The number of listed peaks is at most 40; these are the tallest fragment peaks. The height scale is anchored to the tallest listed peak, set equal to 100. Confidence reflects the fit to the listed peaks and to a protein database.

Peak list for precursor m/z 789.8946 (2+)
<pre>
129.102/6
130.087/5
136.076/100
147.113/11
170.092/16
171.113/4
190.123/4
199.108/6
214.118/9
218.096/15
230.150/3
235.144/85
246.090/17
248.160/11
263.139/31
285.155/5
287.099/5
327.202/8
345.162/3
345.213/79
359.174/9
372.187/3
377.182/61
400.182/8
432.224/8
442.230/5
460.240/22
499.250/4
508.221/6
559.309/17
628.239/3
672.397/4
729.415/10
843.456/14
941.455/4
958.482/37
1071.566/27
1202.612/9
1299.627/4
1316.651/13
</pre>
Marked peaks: y1 147.113 | y2 248.160 | y3 345.213 | y4 460.240 | y5 559.309 | y6 672.397 | y7 729.415 | y8 843.456 | y9 958.482 | y10 1071.566 | y11 1202.612 | y12 1316.651 | b2 263.139 | b3 377.182 | b4 508.221 | y1-H2O 129.102 | y1-NH3 130.087 | y2-H2O 230.150 | y3-H2O 327.202 | y4-H2O 442.230 | y9-NH3 941.455 | y12-NH3 1299.627 | b3-H2O 359.174 | a2 235.144 | int(GI) 171.113 | int(PT) 199.108 | int(VN) 214.118 | int(NM-CO) 218.096 | int(NM) 246.090 | int(NGI) 285.155 | int(DNG) 287.099 | int(IDNG) 400.182 | immonium Y 136.076
Potential peptides: {"YVNMIDNGIVDPTK": "confident, 99%"}
PTMs: none; Explained intensity: 94%; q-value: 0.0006; Neutral mass: 1577.775 Da; Order not shown by the fragments: Y1-V2

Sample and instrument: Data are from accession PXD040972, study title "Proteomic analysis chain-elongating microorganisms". Recorded for this sample: organism: Clostridium kluyveri-dominated enrichment culture; material: cell pellet; medium: mineral medium. For digestion, trypsin was used. Instrument and fragmentation method: Q Exactive, HCD.